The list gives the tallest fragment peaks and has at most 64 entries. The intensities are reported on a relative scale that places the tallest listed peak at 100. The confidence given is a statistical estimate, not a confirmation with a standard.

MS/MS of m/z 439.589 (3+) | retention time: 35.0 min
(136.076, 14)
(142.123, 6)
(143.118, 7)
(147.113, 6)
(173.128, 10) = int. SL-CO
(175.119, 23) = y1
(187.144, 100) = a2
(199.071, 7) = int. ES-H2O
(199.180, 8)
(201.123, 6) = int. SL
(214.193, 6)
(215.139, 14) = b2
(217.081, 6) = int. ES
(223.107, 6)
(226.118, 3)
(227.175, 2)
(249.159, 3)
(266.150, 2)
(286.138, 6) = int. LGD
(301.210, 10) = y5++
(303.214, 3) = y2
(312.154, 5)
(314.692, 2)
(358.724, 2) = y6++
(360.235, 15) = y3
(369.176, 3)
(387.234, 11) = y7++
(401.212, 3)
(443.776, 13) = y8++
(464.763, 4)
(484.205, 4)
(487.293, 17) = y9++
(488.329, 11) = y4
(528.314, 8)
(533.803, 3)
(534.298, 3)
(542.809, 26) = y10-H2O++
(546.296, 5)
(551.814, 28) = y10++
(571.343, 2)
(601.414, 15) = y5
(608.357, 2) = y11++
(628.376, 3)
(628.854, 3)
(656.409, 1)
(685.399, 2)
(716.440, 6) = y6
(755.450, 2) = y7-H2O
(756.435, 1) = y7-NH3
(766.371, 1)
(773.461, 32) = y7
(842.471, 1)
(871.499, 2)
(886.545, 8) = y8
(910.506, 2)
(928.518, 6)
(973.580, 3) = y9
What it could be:
1. TIESLGDLKGKR, confident, 99%
Calculated monoisotopic mass: 1315.7460 Da
Explained intensity: 75%
Measured neutral mass: 1315.745 Da
Residues the ladder does not order: none
Likely co-fragmented peptide: ILYGGSAKPGNIK [z=3] - y1 = 147.113, b2 = 227.175, y5 = 528.314, y6 = 656.409, y9 = 871.499, y10 = 928.518

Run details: Sample details: organism: Homo sapiens (ancient); material: dental calculus; extract: demineralized, SP3 protein extraction. The protein sample was treated with trypsin for digestion. Spectrometer: Q Exactive.